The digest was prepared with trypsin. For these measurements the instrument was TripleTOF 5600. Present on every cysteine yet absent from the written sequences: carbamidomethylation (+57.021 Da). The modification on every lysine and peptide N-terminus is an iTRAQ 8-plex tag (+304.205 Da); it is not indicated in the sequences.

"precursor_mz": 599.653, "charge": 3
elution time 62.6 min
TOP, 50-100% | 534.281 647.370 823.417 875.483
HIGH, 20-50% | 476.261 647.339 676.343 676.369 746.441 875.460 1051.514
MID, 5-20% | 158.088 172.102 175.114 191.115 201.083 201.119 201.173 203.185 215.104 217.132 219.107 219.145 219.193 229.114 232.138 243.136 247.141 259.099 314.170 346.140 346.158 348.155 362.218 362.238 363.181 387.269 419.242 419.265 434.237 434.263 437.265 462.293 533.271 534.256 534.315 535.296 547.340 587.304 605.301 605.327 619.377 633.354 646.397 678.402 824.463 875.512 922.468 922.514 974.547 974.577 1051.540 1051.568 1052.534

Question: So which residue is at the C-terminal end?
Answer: Arginine (R).

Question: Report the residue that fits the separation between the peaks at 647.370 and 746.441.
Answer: Observed 99.071, residue mass 99.068, matched to valine (V).

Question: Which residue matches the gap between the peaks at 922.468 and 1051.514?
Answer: The observed gap, 129.046, agrees with the residue mass of glutamate (E), 129.043.

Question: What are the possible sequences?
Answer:
* GGN[+0.9840]LVEVFAELMGR (98%)

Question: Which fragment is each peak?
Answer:
- y2, 232.138
- internal AEL, 314.170
- y3-NH3, 346.158
- internal FAE, 348.155
- b1, 362.238
- y3, 363.181
- y4, 476.261
- b3, 534.281
- y5-H2O, 587.304
- y5, 605.301
- b4, 647.370
- y6, 676.343
- b5, 746.441
- y7, 823.417
- b6, 875.483
- y8, 922.468
- b7, 974.547
- y9, 1051.514

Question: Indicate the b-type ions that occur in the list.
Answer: b1, b3, b4, b5, b6 and b7.